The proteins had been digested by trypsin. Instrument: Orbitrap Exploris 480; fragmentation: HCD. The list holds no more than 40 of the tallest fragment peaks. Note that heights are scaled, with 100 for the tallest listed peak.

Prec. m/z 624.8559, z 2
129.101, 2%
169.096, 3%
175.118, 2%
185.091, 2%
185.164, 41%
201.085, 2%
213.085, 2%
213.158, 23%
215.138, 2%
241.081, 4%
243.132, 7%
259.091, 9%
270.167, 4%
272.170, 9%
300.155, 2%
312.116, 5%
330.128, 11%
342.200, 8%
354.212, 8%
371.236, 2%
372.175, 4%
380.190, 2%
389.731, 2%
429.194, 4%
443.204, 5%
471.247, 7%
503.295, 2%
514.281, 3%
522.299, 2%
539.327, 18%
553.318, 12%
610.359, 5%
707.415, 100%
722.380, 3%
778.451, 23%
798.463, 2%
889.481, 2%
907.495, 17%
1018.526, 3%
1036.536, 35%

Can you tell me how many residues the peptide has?
12 residues.

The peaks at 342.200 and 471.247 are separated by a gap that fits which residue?
Observed difference: 129.047. Matching residue: glutamate (E). Residue mass: 129.043.

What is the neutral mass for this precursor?
A neutral mass of 1247.697 Da follows from (m/z − 1.00728) × 2.

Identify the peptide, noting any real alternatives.
#1 VIEEAPAPGIPR | 0.90

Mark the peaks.
169.096 (int. AP) | 175.118 (y1) | 185.164 (a2) | 201.085 (int. EA) | 213.158 (b2) | 215.138 (int. IE-CO) | 241.081 (int. EE-H2O) | 243.132 (int. IE) | 259.091 (int. EE) | 272.170 (y2) | 312.116 (int. EEA-H2O) | 330.128 (int. EEA) | 342.200 (b3) | 354.212 (y7²⁺) | 372.175 (int. IEE) | 389.731 (y8²⁺) | 471.247 (b4) | 522.299 (y5-NH3) | 539.327 (y5) | 610.359 (y6) | 707.415 (y7) | 778.451 (y8) | 889.481 (y9-H2O) | 907.495 (y9) | 1018.526 (y10-H2O) | 1036.536 (y10)